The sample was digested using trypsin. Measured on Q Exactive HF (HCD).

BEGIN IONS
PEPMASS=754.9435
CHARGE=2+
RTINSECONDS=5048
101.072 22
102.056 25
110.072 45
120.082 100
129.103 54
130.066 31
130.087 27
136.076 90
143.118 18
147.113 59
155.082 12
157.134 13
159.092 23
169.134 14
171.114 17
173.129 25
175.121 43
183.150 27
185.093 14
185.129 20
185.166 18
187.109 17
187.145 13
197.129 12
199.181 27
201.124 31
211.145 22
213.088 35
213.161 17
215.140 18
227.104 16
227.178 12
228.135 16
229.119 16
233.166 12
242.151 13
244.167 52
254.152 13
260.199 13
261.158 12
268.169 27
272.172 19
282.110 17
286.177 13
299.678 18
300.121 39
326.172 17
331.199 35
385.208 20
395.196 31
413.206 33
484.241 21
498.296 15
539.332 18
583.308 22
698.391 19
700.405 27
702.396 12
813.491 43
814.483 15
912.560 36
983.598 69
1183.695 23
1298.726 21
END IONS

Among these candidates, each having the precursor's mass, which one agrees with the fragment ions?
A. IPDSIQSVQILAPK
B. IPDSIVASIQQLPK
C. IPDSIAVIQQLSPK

C, that is, IPDSIAVIQQLSPK.

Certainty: confident
Fragment ions: 101.07 = imm. Q, 129.10 = y1-H2O+, 130.09 = y1-NH3+, 147.11 = y1+, 183.15 = a2+, 211.15 = b2+, 244.17 = y2+, 282.11 = PDS-H2O internal, 300.12 = PDS internal, 326.17 = b3+, 331.20 = y3+, 385.21 = a4+, 395.20 = b4-H2O+, 413.21 = b4+, 484.24 = PDSIA internal, 583.31 = PDSIAV internal, 698.39 = y13++, 700.41 = y6+, 813.49 = y7+, 912.56 = y8+, 983.60 = y9+, 1183.70 = y11+, 1298.73 = y12+